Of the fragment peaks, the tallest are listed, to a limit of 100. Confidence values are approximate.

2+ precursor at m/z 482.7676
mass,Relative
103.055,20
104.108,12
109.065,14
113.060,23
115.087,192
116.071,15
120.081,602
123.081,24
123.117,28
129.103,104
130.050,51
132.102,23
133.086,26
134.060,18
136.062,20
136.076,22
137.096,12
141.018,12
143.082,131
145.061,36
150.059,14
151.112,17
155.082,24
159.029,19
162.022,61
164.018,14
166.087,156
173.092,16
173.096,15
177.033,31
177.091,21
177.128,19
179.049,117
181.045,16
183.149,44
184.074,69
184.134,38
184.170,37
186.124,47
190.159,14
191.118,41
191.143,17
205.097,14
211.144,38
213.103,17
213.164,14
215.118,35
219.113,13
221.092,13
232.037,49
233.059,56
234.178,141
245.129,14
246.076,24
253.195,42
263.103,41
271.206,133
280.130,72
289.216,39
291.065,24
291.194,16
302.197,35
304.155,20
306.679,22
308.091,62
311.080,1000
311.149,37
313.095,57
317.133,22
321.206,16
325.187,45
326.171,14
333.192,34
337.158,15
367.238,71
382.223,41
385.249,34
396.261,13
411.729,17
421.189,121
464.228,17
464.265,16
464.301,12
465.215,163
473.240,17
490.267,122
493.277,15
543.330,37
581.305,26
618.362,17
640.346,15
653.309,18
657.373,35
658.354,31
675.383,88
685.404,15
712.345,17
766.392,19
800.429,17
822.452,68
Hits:
#1 AAFGKPINF (0.99)
Mods: none
Molecular formula: C47H69N11O11
Error: +2.9 ppm
Bond coverage: 6 of 8
Protein: Dihydrolipoyl dehydrogenase, mitochondrial (Dld, O08749)
Residues: 501-509
Neutral mass: 963.521 Da
Interpreted peaks: y1 166.09, y2 280.13, y4 490.27, y5 618.36, y6 675.38, y7 822.45, y7++ 411.73, b2 143.08, b7 685.40, y2-NH3 263.10, y4-NH3 473.24, y6-NH3 658.35, a2 115.09, internal PIN 325.19, internal FGK 333.19, internal GKPI 396.26, immonium F 120.08

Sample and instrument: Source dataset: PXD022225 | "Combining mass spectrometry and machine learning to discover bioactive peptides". Sample origin: Mus musculus. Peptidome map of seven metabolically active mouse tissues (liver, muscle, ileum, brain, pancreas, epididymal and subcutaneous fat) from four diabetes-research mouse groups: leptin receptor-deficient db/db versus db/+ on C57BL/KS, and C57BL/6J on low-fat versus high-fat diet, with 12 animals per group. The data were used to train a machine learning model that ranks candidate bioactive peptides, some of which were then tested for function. Note that the peptides were measured with no protease digestion. The fragmentation method was HCD.